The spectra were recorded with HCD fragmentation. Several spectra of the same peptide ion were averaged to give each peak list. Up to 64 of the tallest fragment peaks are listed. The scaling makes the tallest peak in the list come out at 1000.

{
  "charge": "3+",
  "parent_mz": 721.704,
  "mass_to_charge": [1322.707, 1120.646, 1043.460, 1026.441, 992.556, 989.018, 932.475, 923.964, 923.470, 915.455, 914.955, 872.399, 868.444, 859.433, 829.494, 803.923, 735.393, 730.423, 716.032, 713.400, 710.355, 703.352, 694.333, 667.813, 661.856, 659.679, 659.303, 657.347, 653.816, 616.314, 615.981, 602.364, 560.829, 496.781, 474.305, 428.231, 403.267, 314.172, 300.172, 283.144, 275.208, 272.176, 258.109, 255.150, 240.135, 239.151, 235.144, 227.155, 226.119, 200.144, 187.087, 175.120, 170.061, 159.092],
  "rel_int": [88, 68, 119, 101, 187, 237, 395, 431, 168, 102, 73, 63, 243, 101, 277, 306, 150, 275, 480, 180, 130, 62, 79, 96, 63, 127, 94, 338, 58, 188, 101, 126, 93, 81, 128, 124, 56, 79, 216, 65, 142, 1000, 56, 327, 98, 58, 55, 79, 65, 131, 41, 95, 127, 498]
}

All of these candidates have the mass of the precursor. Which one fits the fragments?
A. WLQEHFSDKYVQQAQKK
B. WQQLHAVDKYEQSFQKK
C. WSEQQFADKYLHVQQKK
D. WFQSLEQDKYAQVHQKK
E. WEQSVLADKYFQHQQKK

Choose A, WLQEHFSDKYVQQAQKK.

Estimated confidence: almost certain
Peak assignments: 272.176 = a2, 159.092 = W immonium, 716.032 = parent-NH3^3, 923.964 = y15-NH3^2, 932.475 = y15^2, 803.923 = y13^2, 829.494 = y7, 730.423 = y6, 868.444 = y14^2, 989.018 = y16^2, 300.172 = b2, 992.556 = y8, 713.400 = y6-NH3, 923.470 = y15-H2O^2, 735.393 = y12^2, 275.208 = y2, 474.305 = y4, 659.679 = y16^3, 602.364 = y5, 428.231 = b3, 1043.460 = b8, 1026.441 = b8-NH3, 859.433 = y14-H2O^2, 667.813 = b10^2, 659.303 = b10-NH3^2, 560.829 = y9^2, 1322.707 = y11, 496.781 = y8^2, 694.333 = b5, 1120.646 = y9, 661.856 = y11^2, 258.109 = internal-QE, 403.267 = y3